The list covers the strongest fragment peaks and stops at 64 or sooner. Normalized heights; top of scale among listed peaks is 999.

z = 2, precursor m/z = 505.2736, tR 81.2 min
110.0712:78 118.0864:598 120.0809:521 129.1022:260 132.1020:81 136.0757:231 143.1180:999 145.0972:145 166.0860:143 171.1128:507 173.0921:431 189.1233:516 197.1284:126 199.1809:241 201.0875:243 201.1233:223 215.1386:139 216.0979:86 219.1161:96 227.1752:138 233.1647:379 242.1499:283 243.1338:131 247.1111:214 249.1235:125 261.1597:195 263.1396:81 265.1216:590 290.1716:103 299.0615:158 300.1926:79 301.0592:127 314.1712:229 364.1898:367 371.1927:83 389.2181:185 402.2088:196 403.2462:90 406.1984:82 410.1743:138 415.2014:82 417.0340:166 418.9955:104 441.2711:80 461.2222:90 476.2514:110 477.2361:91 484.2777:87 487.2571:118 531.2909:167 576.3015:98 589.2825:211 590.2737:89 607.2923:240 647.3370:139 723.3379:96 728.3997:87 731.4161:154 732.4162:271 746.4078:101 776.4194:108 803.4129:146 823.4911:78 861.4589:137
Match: FLQSMITAV
Posterior probability: 0.99
PTMs: none
Explained intensity: 29%
Bond coverage: 7 of 8
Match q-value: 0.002
Organism: Homo sapiens
Precursor neutral mass: 1008.533 Da
Order not shown by the fragments: F1-L2
Annotation:
118.0864 y1
120.0809 immonium F
189.1233 y2
171.1128 y2-H2O
233.1647 a2
607.2923 b5
589.2825 b5-H2O
261.1597 b2
389.2181 b3
803.4129 b7-H2O
476.2514 b4
290.1716 y3

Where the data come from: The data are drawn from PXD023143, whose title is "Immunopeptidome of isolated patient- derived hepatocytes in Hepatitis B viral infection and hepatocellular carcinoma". organism=Homo sapiens. Experimental condition: extract: HLA-I bound peptides (immunoprecipitation). The peptides were measured without protease digestion. The mass spectrometer used was Orbitrap Fusion Lumos, with HCD as the fragmentation method.